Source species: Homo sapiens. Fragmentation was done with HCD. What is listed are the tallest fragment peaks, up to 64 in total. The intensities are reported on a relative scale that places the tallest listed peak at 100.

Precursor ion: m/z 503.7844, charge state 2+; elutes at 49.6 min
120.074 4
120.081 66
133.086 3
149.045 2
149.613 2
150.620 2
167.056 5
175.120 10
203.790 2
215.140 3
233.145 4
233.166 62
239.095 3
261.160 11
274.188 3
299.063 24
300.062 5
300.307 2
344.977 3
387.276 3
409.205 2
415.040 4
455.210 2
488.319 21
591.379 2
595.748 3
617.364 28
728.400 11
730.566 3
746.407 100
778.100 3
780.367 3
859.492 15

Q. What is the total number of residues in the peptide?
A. 8 residues.

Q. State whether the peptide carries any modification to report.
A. No modification to report.

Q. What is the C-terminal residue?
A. R (arginine).

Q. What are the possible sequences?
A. FLEETLVR
Confidence: 0.99

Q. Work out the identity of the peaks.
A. 746.407: y6, 120.081: imm. F, 233.166: a2, 617.364: y5, 488.319: y4, 859.492: y7, 261.160: b2, 728.400: y6-H2O, 175.120: y1, 215.140: int. TL, 387.276: y3, 274.188: y2

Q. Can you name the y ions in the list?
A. y1, y2, y3, y4, y5, y6 and y7.

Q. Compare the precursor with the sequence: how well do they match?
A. By calculation the m/z is 503.7820, which means an error of +4.7 ppm.

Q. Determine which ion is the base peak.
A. The m/z 746.407 peak is y6, meaning the last 6 residues (EETLVR), charge 1+.